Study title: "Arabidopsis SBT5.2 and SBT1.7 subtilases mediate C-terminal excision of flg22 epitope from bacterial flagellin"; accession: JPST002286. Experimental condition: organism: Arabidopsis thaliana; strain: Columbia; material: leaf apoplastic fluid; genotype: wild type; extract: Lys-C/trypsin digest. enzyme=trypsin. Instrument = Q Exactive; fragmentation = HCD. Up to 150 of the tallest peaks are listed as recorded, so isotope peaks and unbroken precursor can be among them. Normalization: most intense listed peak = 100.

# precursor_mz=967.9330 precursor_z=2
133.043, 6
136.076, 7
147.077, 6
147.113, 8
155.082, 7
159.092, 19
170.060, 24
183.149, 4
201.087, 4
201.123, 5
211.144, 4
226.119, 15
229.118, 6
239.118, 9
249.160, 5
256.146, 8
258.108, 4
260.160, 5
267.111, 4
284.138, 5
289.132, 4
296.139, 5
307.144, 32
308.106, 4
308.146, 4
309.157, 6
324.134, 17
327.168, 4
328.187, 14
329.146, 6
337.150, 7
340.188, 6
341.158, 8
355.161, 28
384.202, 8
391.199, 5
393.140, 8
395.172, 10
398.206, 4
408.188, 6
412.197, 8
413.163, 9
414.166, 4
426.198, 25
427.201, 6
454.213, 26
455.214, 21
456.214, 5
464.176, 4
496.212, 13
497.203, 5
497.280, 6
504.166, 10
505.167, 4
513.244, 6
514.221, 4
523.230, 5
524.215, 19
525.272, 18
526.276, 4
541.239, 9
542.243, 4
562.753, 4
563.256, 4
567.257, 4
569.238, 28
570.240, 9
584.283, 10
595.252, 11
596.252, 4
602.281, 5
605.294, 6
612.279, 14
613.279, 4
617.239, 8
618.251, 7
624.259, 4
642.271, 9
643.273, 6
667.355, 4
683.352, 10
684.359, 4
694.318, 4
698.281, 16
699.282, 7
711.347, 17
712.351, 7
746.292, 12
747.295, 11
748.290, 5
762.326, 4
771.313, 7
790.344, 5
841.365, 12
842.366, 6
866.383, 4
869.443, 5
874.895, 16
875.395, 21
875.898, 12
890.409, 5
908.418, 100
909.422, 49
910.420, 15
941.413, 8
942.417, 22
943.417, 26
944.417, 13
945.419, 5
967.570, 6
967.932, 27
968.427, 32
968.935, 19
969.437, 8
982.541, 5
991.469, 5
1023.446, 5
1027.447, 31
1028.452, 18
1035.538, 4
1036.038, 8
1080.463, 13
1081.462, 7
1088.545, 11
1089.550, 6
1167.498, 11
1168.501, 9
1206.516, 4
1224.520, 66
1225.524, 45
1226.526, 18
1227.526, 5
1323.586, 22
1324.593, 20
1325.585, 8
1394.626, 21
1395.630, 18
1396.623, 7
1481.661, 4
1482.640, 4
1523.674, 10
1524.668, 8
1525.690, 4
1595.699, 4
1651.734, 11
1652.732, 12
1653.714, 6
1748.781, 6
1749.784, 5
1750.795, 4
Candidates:
* WPGAEAVGSGDPLEDFC(cam)K (0.99)
Molecular formula: C85H123N21O29S
Theoretical neutral mass: 1933.8516 Da
Precursor error: -0.1 ppm
Bonds covered: 16 of 17
Order not shown by the fragments: P12-L13
Peak identities: 133.043 is imm(C(cam)), 147.113 is y1, 155.082 is internal PG, 159.092 is imm(W), 183.149 is internal PL-CO, 201.087 is internal AE, 211.144 is internal PL, 226.119 is internal PGA, 256.146 is a2, 258.108 is internal GAE, 284.138 is b2, 289.132 is y2-H2O, 307.144 is y2, 308.106 is internal FC(cam), 308.146 is y2 13C, 329.146 is internal GAEA, 340.188 is internal PLE, 341.158 is b3, 355.161 is internal PGAE, 384.202 is a4, 412.197 is b4, 426.198 is internal PGAEA, 427.201 is internal PGAEA 13C, 454.213 is y3, 455.214 is internal DPLE, 456.214 is internal DPLE 13C, 513.244 is a5, 523.230 is b5-H2O, 541.239 is b5, 542.243 is b5 13C, 569.238 is y4, 570.240 is y4 13C, 584.283 is a6, 602.281 is internal PLEDF, 612.279 is b6, 613.279 is b6 13C, 683.352 is a7, 684.359 is a7 13C, 698.281 is y5, 699.282 is y5 13C, 711.347 is b7, 712.351 is b7 13C, 866.383 is y17-NH3^2+, 874.895 is y17^2+, 875.395 is y17^2+ 13C, 875.898 is y17^2+ 13C2, 890.409 is y7-H2O, 908.418 is y7, 909.422 is y7 13C, 910.420 is y7 13C2, 967.932 is precursor^2+, 968.427 is precursor^2+ 13C, 968.935 is precursor^2+ 13C2, 969.437 is precursor^2+ 13C3, 1023.446 is y8, 1027.447 is b11, 1028.452 is b11 13C, 1080.463 is y9, 1081.462 is y9 13C, 1167.498 is y10, 1168.501 is y10 13C, 1206.516 is y11-H2O, 1224.520 is y11, 1225.524 is y11 13C, 1226.526 is y11 13C2, 1227.526 is y11 13C3, 1323.586 is y12, 1324.593 is y12 13C, 1325.585 is y12 13C2, 1394.626 is y13, 1395.630 is y13 13C, 1396.623 is y13 13C2, 1481.661 is b15, 1523.674 is y14, 1524.668 is y14 13C, 1651.734 is y16, 1652.732 is y16 13C, 1748.781 is y17, 1749.784 is y17 13C, 1750.795 is y17 13C2